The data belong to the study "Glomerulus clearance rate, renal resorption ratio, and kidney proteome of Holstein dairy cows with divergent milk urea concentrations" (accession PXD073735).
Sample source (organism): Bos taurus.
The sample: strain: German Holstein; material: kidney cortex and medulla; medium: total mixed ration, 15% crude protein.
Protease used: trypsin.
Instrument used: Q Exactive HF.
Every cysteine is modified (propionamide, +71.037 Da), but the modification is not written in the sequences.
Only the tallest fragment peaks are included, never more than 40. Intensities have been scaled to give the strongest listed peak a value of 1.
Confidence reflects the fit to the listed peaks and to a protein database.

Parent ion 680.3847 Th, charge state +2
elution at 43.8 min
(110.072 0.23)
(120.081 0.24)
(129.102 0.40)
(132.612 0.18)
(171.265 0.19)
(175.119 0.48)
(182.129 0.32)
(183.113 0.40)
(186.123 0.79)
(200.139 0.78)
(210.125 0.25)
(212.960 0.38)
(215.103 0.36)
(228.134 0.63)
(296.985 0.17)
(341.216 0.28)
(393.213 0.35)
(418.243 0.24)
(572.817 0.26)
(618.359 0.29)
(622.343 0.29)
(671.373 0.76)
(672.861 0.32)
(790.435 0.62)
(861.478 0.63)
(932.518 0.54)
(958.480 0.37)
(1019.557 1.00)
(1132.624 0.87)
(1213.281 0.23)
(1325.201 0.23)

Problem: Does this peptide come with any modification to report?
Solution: None.

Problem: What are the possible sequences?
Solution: QVLSAATATVSVGR
Chance of being right: 99%

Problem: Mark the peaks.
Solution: 175.12: y1, 200.14: a2, 210.13: b2-H2O, 228.13: b2, 341.22: b3, 418.24: y4, 618.36: y6, 671.37: b7, 790.44: y8, 861.48: y9, 932.52: y10, 1019.56: y11, 1132.62: y12